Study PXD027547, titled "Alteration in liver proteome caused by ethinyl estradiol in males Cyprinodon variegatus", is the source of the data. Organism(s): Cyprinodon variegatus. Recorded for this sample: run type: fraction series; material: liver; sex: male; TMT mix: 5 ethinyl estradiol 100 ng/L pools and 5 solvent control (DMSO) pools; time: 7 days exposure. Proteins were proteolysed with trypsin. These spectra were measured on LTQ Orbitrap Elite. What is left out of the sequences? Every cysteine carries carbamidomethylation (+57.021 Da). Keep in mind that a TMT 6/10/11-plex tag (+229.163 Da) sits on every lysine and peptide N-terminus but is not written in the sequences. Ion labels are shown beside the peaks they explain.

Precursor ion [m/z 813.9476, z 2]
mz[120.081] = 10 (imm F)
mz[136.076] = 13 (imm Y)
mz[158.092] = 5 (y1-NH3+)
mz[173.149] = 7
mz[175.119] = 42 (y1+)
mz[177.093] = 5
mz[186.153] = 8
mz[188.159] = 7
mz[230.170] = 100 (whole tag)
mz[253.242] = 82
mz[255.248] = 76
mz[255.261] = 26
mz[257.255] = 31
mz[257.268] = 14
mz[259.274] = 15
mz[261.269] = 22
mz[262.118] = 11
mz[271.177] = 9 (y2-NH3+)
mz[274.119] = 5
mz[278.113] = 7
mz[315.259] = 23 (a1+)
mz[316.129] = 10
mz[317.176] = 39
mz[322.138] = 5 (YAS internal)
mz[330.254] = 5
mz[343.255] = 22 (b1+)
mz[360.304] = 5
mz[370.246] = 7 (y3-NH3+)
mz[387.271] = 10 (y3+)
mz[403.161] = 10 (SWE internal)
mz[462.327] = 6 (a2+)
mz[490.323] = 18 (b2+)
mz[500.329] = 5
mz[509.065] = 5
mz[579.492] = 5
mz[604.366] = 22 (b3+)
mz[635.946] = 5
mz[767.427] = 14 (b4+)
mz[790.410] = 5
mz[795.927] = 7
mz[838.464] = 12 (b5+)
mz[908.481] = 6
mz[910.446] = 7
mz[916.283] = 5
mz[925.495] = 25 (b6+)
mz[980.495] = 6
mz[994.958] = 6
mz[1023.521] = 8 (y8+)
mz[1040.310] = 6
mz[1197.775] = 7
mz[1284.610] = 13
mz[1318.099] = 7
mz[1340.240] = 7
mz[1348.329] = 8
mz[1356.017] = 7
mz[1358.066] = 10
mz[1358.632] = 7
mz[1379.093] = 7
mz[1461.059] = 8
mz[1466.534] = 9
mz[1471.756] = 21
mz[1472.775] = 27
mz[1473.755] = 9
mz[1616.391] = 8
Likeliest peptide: LFNYASWEVLR
Assignment confidence: very high
Lower-ranked matches: none
Mods: only the fixed ones; Error: +2.3 ppm; Matched intensity: 38%; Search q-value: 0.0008; Measured neutral mass: 1625.881 Da